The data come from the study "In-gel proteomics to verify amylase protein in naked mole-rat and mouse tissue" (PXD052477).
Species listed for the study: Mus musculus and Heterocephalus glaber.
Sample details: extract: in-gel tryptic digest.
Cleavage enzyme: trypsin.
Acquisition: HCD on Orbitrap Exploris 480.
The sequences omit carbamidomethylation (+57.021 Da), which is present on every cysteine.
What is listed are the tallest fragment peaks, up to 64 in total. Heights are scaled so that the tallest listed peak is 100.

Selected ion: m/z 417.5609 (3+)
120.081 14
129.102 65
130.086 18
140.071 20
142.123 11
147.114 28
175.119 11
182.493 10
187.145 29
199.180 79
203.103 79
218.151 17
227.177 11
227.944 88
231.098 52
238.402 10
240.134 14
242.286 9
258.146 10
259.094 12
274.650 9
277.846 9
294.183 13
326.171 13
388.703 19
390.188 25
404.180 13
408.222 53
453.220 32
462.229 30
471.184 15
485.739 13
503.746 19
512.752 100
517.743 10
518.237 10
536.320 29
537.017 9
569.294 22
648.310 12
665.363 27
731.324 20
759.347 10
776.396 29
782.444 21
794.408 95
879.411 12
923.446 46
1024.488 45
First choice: IITEEEKNFK
Match confidence: confident, 99%
Calculated monoisotopic mass: 1249.6554 Da; Mass error: +4.4 ppm; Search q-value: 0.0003; Order not shown by the fragments: none
Ions assigned: imm. F (120.081) | y1-H2O (129.102) | y1-NH3 (130.086) | y1 (147.114) | a2 (199.180) | internal TE-CO (203.103) | b2 (227.177) | internal TE (231.098) | internal EK-H2O (240.134) | internal EK (258.146) | internal EE (259.094) | y2 (294.183) | y6-H2O++ (388.703) | y3 (408.222) | y7-H2O++ (453.220) | y7++ (462.229) | y8-H2O++ (503.746) | y8++ (512.752) | y4 (536.320) | y9++ (569.294) | y5 (665.363) | y6-H2O (776.396) | y6 (794.408) | y7 (923.446) | y8 (1024.488)